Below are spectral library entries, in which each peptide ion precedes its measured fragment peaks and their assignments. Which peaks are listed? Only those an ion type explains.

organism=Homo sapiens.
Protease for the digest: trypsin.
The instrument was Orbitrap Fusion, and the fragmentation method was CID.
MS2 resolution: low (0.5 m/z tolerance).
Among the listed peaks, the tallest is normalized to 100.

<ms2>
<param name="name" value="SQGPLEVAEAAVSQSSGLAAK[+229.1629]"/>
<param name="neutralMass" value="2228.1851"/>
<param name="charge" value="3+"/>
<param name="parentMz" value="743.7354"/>
<peak_mz>376.3 447.3 518.3 539.4 631.3 688.3 711.3 727.9 775.5 782.3 791.0 799.8 847.5 856.5 892.1 911.3 918.6 927.2 982.4 1053.5 1054.4 1152.5 1153.5</peak_mz>
<rel_int>60 93 58 17 21 15 9 17 9 11 16 13 8 66 100 16 12 42 12 26 9 61 19</rel_int>
<ann>"y1" "y2" "y3" "y9++" "y4" "y5" "b7" "b15++" "y6" "b8" "b17-H2O++" "b17++" "b18-H2O++" "b18++" "b19++" "b9" "b20-H2O++" "b20++" "b10" "b11" "b11 isotope" "b12" "b12 isotope"</ann>
</ms2>
Confidence in the match: 0.99

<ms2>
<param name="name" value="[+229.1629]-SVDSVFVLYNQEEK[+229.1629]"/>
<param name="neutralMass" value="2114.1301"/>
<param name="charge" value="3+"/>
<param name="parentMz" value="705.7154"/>
<peak_mz>376.3 482.3 505.3 520.2 538.9 576.8 620.4 634.3 741.4 762.4 806.1 859.4 864.4 870.2 876.4 963.5 1022.4 1039.5 1076.6 1239.6</peak_mz>
<rel_int>52 68 77 24 100 23 69 47 41 19 64 20 26 28 38 47 16 29 45 26</rel_int>
<ann>"y1" "b7++" "y2" "y6++" "b8++" "y7++" "b9++" "y3" "b11++" "y4" "b12++" "y5-NH3" "b6" "b13++" "y5" "b7" "y6-NH3" "y6" "b8" "b9"</ann>
</ms2>
Confidence in the match: 0.99

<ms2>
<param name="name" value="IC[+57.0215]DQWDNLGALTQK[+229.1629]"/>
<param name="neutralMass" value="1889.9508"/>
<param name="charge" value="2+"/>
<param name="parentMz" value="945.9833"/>
<peak_mz>376.2 605.3 718.4 789.5 846.5 915.4 937.1 959.6 1027.4 1028.3 1045.4 1073.7 1156.4 1188.6 1269.5 1286.5 1374.7 1515.7</peak_mz>
<rel_int>23 53 45 21 100 23 29 28 24 28 29 34 20 33 19 19 17 22</rel_int>
<ann>"y1" "y3" "y4" "y5" "y6" "b7-NH3" "prec-H2O++" "y7" "b8-H2O" "b8-NH3" "b8" "y8" "b10-NH3" "y9" "b11-NH3" "b11" "y10" "b13"</ann>
</ms2>
Confidence in the match: 0.99

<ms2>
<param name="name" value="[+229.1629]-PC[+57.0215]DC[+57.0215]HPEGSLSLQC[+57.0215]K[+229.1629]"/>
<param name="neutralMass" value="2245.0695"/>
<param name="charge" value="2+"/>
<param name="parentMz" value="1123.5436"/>
<peak_mz>536.3 602.2 664.4 762.3 864.4 871.3 899.3 977.4 1114.5 1250.4 1251.4 1347.6 1348.6 1382.6 1451.5 1484.8 1627.7 1644.7 1645.8 1710.7</peak_mz>
<rel_int>9 58 8 9 13 11 46 9 11 7 10 100 14 6 7 10 9 52 8 8</rel_int>
<ann>"y2" "b3" "y3" "b4" "y5" "a5" "b5" "y6" "prec-H2O++" "y9" "b9-H2O" "y10" "y10 isotope" "b10" "b11-H2O" "y11" "y12-NH3" "y12" "y12 isotope" "b13"</ann>
</ms2>
Confidence in the match: 0.99